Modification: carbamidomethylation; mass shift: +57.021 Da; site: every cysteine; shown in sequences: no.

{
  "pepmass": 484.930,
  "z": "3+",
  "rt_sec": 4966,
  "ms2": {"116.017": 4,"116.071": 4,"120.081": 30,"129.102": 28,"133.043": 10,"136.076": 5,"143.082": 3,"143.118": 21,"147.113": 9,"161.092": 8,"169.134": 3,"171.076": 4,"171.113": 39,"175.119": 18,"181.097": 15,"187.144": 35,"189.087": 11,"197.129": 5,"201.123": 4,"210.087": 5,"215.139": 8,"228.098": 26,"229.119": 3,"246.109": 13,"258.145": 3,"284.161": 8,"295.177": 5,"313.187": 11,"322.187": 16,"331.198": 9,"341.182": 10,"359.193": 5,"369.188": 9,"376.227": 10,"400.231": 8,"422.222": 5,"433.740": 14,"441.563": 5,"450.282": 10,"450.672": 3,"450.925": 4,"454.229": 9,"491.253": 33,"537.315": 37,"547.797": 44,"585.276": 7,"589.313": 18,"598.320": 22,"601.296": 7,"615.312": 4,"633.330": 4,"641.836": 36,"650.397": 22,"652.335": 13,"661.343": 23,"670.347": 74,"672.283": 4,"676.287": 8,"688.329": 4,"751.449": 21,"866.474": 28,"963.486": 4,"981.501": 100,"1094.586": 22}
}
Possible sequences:
  IGSTIDDTISKFR (prob. 0.99)
Calculated mass: 1451.7620 Da
Cleavages seen: 12 of 12
Protein match: Clathrin interactor 1 (CLINT1, Q14677)
Location: 208-220
Annotation: 175.12 y1, 322.19 y2, 450.28 y3, 537.32 y4, 650.40 y5, 751.45 y6, 376.23 y6^2, 866.47 y7, 433.74 y7^2, 981.50 y8, 491.25 y8^2, 1094.59 y9, 547.80 y9^2, 598.32 y10^2, 641.84 y11^2, 670.35 y12^2, 171.11 b2, 258.15 b3, 359.19 b4, 963.49 y8-H2O, 589.31 y10-H2O^2, 661.34 y12-H2O^2, 341.18 b4-H2O, 143.12 a2, 331.20 a4, 161.09 int(ST-CO), 171.08 int(ST-H2O), 187.14 int(TI-CO), 189.09 int(ST), 197.13 int(TI-H2O), 201.12 int(IS), 215.14 int(TI), 228.10 int(GST-H2O), 229.12 int(ID), 246.11 int(GST), 120.08 Imm-F

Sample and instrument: The sample was obtained from Homo sapiens. Conditions of this sample: strain: K562; material: cytoplasmic fraction; extract: total protein; method: nanoLC-MS/MS Q Exactive Plus, data-dependent. Proteolytic enzyme: trypsin. Fragmented by HCD.